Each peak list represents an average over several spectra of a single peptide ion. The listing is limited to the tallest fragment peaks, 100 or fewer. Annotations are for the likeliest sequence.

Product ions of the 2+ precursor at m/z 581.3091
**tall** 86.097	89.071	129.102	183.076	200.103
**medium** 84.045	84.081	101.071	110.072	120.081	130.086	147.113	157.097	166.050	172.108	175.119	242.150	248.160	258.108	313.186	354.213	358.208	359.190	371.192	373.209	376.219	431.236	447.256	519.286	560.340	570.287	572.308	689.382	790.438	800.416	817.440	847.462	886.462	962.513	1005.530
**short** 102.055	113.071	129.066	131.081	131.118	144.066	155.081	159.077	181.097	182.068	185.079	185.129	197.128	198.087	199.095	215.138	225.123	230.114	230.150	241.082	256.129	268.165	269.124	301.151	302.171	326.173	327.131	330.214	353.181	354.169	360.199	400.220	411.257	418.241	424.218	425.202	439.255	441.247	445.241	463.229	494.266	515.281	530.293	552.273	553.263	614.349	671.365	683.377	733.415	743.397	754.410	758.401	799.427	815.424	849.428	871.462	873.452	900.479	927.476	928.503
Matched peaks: y1 +K at 147.113 | y2 +T at 248.160 | y3 +Q at 376.219 | y4 +A at 447.256 | y5 +I at 560.340 | y6 +E at 689.382 | y7 +Q at 817.440 | y8 +L(+31.99) at 962.513 | b2 +AQ at 200.103 | y1-H2O at 129.102 | y1-NH3 at 130.086 | y2-H2O at 230.150 | y3-H2O at 358.208 | y3-NH3 at 359.190 | y6-H2O at 671.365 | y7-H2O at 799.427 | y7-NH3 at 800.416 | y7-H2O(2+) at 400.220 | b2-NH3 at 183.076 | a2 at 172.108 | prec-H2O(2+) at 572.308 | internal-IA at 185.129 | internal-QT at 230.114 | internal-QE at 258.108 | internal-AQT at 301.151 | internal-IAQ at 313.186 | internal-QEI-H2O at 353.181 | internal-QEI at 371.192 | E-H2O immonium at 84.045 | K-NH3 immonium at 84.081 | L/I immonium at 86.097 | Q immonium at 101.071 | E immonium at 102.055
Hits: {"AQL(+31.99)QEIAQTK": 0.99}
Share of listed intensity explained: 57%
From protein: Large ribosomal subunit protein uL11 (rplK, P0A7J7)
Residues: 104-113
Species: Escherichia coli

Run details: Species: Escherichia coli. Acquired with HCD fragmentation.